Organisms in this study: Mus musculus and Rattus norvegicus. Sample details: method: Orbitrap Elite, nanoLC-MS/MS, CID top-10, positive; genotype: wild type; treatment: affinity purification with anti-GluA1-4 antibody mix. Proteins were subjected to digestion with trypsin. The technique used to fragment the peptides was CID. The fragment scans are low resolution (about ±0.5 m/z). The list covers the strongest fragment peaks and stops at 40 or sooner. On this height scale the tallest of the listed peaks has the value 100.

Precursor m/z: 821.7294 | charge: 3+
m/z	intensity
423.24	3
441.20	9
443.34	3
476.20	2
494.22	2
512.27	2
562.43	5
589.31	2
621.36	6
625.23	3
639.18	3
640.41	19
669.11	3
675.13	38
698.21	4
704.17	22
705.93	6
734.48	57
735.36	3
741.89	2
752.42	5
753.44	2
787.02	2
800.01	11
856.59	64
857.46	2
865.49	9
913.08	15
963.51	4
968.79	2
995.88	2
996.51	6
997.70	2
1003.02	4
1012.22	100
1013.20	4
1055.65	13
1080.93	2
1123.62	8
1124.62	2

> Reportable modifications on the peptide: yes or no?
Yes, it has cyclisation to pyroglutamate on the N-terminus and carbamidomethylation on C15.

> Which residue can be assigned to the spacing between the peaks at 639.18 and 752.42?
Gap of 113.24 observed, consistent with residue mass 113.08 for leucine or isoleucine (L/I).

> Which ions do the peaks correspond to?
b4-H2O 423.24, b4 441.20, y9 2+ 562.43, b6-H2O 621.36, b6 639.18, y10 2+ 640.41, y17 3+ 675.13, y18 3+ 704.17, y11 2+ 705.93, y12 2+ 734.48, b7 752.42, y13 2+ 800.01, y14 2+ 856.59, b8 865.49, y15 2+ 913.08, y16 2+ 963.51, b9 996.51, b9 isotope 997.70, y17-H2O 2+ 1003.02, y17 2+ 1012.22, y18 2+ 1055.65, y9 1123.62, y9 isotope 1124.62

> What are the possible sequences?
[Gln->pyro-Glu]-QEISPTLLMGMRPLC[Carbamidomethyl]SAQYER
Conf.: secure
Other contenders: none found

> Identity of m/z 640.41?
Peak at m/z 640.41, assigned y10 2+: the last 10 residues (RPLCSAQYER), charge 2+.

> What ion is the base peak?
Identity of m/z 1012.22: y17 2+ - the last 17 residues (PTLLMGMRPLCSAQYER), charge 2+.